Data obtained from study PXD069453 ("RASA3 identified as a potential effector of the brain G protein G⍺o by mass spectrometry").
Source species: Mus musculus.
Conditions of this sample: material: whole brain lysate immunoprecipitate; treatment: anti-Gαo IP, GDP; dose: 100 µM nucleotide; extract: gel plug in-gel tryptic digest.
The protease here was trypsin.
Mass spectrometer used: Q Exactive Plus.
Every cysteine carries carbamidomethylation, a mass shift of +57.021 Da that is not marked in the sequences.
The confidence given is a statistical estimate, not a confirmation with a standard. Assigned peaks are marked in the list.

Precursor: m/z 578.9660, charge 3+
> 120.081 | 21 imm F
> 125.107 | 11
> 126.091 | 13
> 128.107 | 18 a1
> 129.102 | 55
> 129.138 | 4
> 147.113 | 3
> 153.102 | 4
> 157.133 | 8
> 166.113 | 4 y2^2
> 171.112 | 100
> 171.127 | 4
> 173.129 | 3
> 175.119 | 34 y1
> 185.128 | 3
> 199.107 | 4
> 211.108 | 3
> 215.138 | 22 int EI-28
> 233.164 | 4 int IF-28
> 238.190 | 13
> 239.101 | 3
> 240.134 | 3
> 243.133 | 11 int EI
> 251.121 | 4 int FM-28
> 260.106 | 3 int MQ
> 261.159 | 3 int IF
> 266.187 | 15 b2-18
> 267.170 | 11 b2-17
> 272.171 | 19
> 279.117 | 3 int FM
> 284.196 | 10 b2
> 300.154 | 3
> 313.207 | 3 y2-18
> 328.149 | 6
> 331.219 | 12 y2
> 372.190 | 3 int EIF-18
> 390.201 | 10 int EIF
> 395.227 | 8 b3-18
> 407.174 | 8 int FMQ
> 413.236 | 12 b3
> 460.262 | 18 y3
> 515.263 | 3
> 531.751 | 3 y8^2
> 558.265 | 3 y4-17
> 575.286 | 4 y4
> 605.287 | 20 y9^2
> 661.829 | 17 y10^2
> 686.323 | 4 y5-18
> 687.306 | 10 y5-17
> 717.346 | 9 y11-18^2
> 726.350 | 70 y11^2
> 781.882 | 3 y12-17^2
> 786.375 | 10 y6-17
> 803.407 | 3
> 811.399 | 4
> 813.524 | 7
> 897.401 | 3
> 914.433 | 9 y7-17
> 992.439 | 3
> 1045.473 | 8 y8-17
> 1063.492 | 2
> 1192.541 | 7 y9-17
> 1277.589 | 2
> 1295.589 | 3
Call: (ac)-LKEIFMQVEDERR (0.45); LK(ac)EIFMQVEDERR (0.40)
Positional isomers that this scan does not fully resolve.
From protein: Myosin-10 (Myh10, Q61879) | Species: Mus musculus